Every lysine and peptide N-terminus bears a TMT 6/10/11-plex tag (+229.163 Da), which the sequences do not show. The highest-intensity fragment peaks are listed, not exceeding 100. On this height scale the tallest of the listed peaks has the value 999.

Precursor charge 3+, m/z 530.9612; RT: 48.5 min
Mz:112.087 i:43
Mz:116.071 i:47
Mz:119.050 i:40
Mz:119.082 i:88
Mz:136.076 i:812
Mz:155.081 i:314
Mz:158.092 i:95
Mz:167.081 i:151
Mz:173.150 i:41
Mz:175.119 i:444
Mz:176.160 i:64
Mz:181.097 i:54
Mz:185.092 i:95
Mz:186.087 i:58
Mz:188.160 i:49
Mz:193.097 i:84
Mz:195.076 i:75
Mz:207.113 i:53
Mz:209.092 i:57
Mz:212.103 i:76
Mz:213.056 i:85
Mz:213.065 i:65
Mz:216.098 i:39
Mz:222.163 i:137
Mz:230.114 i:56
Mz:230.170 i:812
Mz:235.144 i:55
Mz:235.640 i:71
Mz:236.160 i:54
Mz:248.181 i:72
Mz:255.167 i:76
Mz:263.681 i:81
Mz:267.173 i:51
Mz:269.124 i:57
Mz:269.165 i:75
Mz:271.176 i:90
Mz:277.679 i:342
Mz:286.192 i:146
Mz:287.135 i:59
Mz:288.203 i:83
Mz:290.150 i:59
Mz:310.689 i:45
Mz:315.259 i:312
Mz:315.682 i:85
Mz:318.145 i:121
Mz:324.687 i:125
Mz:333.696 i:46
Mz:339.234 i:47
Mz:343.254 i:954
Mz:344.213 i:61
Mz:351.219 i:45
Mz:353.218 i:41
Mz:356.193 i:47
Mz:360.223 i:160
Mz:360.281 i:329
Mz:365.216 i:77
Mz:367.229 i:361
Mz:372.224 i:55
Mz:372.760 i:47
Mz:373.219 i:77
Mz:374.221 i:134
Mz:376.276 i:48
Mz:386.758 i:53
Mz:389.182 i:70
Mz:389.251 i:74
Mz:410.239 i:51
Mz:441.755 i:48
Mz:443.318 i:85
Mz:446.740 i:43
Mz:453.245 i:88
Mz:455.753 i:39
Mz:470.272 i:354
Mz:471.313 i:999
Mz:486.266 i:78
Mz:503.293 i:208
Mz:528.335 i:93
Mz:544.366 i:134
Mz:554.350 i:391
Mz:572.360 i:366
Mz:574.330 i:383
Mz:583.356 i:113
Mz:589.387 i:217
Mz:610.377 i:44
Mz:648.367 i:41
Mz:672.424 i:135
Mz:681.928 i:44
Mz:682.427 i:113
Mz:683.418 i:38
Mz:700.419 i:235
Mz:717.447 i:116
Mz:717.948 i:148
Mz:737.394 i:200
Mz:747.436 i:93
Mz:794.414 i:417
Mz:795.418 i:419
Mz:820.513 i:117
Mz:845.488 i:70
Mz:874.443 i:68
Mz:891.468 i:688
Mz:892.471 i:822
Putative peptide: IQTQPGYANTLR
Match probability: 0.99
Close rivals: -
Formula: C67[13C]4H116N19[15N]O21
Intensity explained: 58%
Backbone bonds with an ion: 11 of 11
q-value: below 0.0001
Neutral mass: 1589.862 Da
Annotated peaks:
112.09  imm. R-NH3
136.08  imm. Y
155.08  int. PG
158.09  y1-NH3
175.12  y1
186.09  int. AN
212.10  int. QT-H2O
216.10  int. NT
230.11  int. QT
230.17  cleaved tag
269.12  int. ANT-H2O
271.18  y2-NH3
287.14  int. ANT
288.20  y2
315.26  a1
318.15  int. PGY
343.25  b1
372.22  y3-NH3
389.18  int. PGYA
389.25  y3
443.32  a2
471.31  b2
486.27  y4-NH3
503.29  y4
544.37  a3
554.35  b3-H2O
572.36  b3
574.33  y5
672.42  a4
700.42  b4
737.39  y6
794.41  y7
795.42  y7 M+1
874.44  y8-NH3
891.47  y8

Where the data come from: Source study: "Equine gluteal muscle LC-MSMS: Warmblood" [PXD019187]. The sample derives from Equus caballus. Conditions of this sample: strain: Warmblood; material: gluteus medius muscle; mixed groups: myofibrillar myopathy and control horses in one TMT10 set; extract: RIPA buffer protein extract, tryptic peptides. Proteins were subjected to digestion with trypsin. MS instrument: Q Exactive HF.